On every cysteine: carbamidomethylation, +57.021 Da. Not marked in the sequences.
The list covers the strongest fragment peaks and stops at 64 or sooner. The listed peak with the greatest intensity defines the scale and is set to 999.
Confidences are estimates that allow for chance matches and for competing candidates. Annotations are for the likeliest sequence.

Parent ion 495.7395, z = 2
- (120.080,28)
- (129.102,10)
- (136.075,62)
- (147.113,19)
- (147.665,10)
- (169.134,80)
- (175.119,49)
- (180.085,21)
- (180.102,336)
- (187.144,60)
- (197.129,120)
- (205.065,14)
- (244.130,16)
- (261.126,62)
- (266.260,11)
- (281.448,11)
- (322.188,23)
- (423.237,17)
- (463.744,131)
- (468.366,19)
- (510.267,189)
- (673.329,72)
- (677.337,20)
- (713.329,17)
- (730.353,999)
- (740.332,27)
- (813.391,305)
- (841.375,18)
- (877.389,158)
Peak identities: y1 at 175.119, y2 at 322.188, y3 at 423.237, y4 at 510.267, y5 at 673.329, y6 at 730.353, y7 at 877.389, b2 at 261.126, y6-NH3 at 713.329, y7-CH4SO at 813.391, b2-CH4SO at 197.129, precursor-CH4SO++ at 463.744, int. M[Oxidation]G at 205.065, F immonium at 120.080, Y immonium at 136.075
Interpretation: LM[Oxidation]GYSTFR
Reliability: 99%
Other candidates: n/a
Share of listed intensity explained: 77%
Bond coverage: 7 of 7
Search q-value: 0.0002
Neutral mass: 989.464 Da

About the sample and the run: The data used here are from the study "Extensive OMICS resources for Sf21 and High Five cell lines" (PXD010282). Organisms in this study: Spodoptera frugiperda and Trichoplusia ni. Experimental condition: strain: High Five; material: cells; extract: tryptic peptides, high pH reversed-phase prefractionated; method: MaxQuant Andromeda peak list, HCD FTMS. Protease for the digest: trypsin. Fragment peaks have been charge-reduced to 1+ wherever their charge could be determined.